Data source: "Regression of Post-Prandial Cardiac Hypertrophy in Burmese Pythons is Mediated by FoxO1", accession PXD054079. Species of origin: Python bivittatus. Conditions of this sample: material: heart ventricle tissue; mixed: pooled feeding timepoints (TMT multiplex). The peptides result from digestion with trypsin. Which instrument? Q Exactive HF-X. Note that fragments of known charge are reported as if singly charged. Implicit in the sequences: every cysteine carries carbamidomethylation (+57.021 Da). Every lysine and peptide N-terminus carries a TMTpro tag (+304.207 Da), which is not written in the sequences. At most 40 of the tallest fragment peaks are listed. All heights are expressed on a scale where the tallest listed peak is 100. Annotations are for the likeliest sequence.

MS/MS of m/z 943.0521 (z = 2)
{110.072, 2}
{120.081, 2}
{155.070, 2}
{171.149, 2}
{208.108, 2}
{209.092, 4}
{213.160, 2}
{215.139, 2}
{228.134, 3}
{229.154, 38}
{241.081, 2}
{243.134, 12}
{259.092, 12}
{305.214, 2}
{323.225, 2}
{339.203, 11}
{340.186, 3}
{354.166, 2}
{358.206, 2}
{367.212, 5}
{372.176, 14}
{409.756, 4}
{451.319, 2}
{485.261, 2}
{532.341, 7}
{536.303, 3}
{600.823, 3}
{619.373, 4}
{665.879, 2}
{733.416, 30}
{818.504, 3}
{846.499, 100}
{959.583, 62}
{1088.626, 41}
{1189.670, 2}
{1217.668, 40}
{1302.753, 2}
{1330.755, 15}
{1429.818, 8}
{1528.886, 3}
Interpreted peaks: b6 = 846.50 | b7 = 959.58 | b8 = 1088.63 | b9 = 1217.67 | y2 = 229.15 | b5 = 733.42 | b10 = 1330.76 | LEE internal = 372.18 | LE internal = 243.13 | EE internal = 259.09 | y3-18 = 339.20 | b11 = 1429.82 | b3 = 532.34 | b4 = 619.37 | y3-17 = 340.19 | a6 = 818.50 | b12 = 1528.89 | NI internal = 228.13 | LE-28 internal = 215.14 | tag ion = 305.21 | EE-18 internal = 241.08 | a9 = 1189.67 | LEE-18 internal = 354.17 | LV internal = 213.16 | ILEE internal = 485.26 | a10 = 1302.75
Sequences that fit:
1. GGISNILEELVVQPL (0.99)
Elemental formula: C79[13C]7H146N18[15N]2O26 | Precursor mass error: +0.2 ppm | Explained intensity: 92% | Cleavages seen: 11 of 14 | From protein: T-complex protein 1 subunit delta (CCT4, A0A9F2R656) | Organism: Python bivittatus | Observed mass: 1884.090 Da | Stretches of unproven order: G1-I3, P14-L15